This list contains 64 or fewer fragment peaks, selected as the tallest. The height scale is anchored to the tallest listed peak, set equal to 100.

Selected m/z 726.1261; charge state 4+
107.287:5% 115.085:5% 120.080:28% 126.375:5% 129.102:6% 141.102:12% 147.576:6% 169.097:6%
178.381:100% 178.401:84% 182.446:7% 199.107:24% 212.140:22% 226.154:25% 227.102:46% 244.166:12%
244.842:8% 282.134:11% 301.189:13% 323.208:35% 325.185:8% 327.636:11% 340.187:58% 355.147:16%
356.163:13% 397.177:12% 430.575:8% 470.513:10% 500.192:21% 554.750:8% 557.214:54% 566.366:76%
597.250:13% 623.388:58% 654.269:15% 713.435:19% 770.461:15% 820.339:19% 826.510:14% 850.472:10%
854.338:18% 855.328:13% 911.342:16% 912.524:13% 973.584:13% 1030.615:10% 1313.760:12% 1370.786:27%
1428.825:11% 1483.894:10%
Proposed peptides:
1) [+57.0215]-THTC[+57.0215]PPC[+57.0215]PAPELLGGPSVFLFPPKPK (very low)
2) TH[+57.0215]TC[+57.0215]PPC[+57.0215]PAPELLGGPSVFLFPPKPK (very low)
Annotation, assuming the first: 244.166: y2, 566.366: y5, 713.435: y6, 826.510: y7, 973.584: y8, 1313.760: y12, 1370.786: y13, 397.177: b3, 557.214: b4, 654.269: b5, 327.636: b5++, 911.342: b7, 129.102: y1-H2O, 226.154: y2-H2O, 323.208: int. PPK, 325.185: int. LGGP, 340.187: int. PEL, 120.080: Imm-F

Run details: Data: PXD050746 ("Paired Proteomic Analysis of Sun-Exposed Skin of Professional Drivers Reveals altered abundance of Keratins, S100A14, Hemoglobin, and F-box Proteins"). Sample source (organism): Homo sapiens. Proteolysis: trypsin. The fragmentation method was HCD, and the measurements were made on Orbitrap Fusion Lumos.